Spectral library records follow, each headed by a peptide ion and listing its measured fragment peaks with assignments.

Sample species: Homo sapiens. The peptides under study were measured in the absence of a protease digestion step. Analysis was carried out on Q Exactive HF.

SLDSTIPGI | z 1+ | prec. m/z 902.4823
65.560|6
70.066|95 = imm P
81.034|21
86.060|10
86.097|64 = imm L/I
112.051|18
120.081|5
127.087|6 = internal-PG-CO
136.062|7
143.081|4
152.056|6
155.081|33 = internal-PG
169.133|5
171.076|14
173.128|28 = a2
187.144|5 = internal-TI-CO
189.122|5 = y2
197.128|6 = internal-TI-H2O
201.123|55 = b2
203.066|7 = internal-DS
215.139|5 = internal-TI
223.071|11
229.118|9 = internal-LD
238.155|4
239.138|5
241.190|6
266.149|8
267.133|6
268.092|35
269.185|8
284.159|22
286.103|29 = internal-DST-H2O
286.175|100 = y3
296.196|6
298.139|20
304.114|4 = internal-DST
316.149|90 = b3
336.154|5
353.181|4
354.165|6
355.124|14
371.191|6
373.134|7
381.178|7
384.210|8
385.170|9 = b4-H2O
399.187|13
399.258|6 = y4
403.181|6 = b4
429.233|13
433.170|4
441.196|4
442.194|4
450.198|25
451.183|15
458.222|5
468.208|72
486.218|39 = b5-H2O
504.230|9 = b5
536.269|6
553.295|4
554.279|6
581.290|8
599.300|4 = b6-H2O
Match probability: 99%

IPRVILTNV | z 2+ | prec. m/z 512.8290
71.086|4
72.081|57 = imm V
74.060|13 = imm T
84.045|5
84.081|12
85.102|4
86.097|100 = imm L/I
87.056|16 = imm N
101.071|6
102.055|3
104.053|44
110.071|7
118.086|14 = y1
120.081|19
129.054|4
129.102|17
131.081|6
132.102|8
136.075|8
143.081|7
159.076|6
173.091|4
173.128|5
175.090|6
175.118|9
183.112|3
183.149|3 = a2
187.144|3 = internal-LT-CO
191.085|3
198.074|5
199.180|4
201.123|3
215.102|8 = y2-NH3
215.139|3 = internal-LT
216.098|3 = internal-TN
219.079|3
221.128|4
229.118|3
232.128|6 = y2
244.165|5
262.119|3
270.145|3
272.105|6
276.204|3
290.116|3
456.724|3
466.311|5 = b4
579.397|12 = b5
626.360|3
646.398|3
662.396|17
664.485|3 = a6
692.480|9 = b6
733.432|16
749.506|7
765.533|4 = a7
775.517|6 = b7-H2O
793.523|5 = b7
795.473|3
865.473|4
879.569|3 = a8
907.576|5 = b8
908.556|12
911.558|3 = y8
Match probability: 99%